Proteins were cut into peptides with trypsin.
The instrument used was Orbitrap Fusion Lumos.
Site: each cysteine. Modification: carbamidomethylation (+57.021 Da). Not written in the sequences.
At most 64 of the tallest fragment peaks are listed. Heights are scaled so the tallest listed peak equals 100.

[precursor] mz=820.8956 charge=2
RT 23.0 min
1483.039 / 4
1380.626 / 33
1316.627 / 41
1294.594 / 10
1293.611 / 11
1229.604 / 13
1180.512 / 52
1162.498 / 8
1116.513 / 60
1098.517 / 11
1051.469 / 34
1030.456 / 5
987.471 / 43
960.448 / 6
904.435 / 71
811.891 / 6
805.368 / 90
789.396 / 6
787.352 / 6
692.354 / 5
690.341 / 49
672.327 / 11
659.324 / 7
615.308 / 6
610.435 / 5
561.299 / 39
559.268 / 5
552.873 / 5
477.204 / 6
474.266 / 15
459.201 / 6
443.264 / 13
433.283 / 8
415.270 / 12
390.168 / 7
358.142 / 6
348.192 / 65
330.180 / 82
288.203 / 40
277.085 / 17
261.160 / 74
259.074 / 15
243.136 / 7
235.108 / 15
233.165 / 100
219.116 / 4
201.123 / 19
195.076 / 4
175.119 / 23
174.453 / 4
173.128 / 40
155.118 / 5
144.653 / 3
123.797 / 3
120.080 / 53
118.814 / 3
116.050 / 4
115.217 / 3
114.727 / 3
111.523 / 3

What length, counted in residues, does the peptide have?
14 residues in total.

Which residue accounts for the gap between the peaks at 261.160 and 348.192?
That is a gap of 87.032, so it matches serine (S) (residue mass 87.032).

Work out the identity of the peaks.
y1 175.119, y2 288.203, y4 474.266, y5 561.299, y6 690.341, y7 805.368, y8 904.435, y9 1051.469, y10 1180.512, y12 1380.626, b2 261.160, b3 348.192, y6-H2O 672.327, y7-H2O 787.352, y9-CH4SO 987.471, y10-CH4SO 1116.513, y10-H2O 1162.498, y11-CH4SO 1229.604, y12-CH4SO 1316.627, b3-H2O 330.180, b4-H2O 443.264, a2 233.165, precursor-H2O++ 811.891, internal-SI-CO 173.128, internal-SI 201.123, internal-FS 235.108, internal-IE 243.136, internal-EM(+15.99)-H2O 259.074, internal-EM(+15.99) 277.085, internal-IEM(+15.99) 390.168, internal-SIEM(+15.99) 477.204, F immonium 120.080

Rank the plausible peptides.
#1 LFSIEM(+15.99)VDESGEIR | confident, 99%